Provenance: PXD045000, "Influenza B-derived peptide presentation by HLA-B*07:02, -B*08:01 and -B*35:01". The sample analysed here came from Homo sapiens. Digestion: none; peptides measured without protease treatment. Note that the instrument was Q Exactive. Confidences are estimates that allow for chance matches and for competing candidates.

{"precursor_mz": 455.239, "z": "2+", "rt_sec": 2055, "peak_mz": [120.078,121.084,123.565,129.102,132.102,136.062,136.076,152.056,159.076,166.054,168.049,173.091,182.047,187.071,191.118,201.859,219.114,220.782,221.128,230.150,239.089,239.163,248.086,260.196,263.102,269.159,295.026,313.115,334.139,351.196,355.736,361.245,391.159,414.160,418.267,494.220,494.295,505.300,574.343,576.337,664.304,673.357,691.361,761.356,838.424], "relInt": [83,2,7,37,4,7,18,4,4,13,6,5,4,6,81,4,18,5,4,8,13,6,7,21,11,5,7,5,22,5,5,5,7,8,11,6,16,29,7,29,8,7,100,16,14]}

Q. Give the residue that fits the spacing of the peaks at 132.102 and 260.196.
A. The match is lysine (K): gap 128.094, residue mass 128.095.

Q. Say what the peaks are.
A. y1 +L = 132.102 | y2 +K = 260.196 | y3 +T = 361.245 | y4 +G = 418.267 | y5 +S = 505.300 | y6 +A = 576.337 | y7 +D = 691.361 | y8 +F = 838.424 | b2 +AF = 219.114 | b3 +D = 334.139 | y7-H2O = 673.357 | b8-NH3 = 761.356 | a2 = 191.118 | int AS = 159.076 | int DA = 187.071 | int TK = 230.150 | int FD = 263.102

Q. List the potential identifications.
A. AFDASGTKL
Posterior probability: 0.99

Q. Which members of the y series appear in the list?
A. y1, y2, y3, y4, y5, y6, y7 and y8.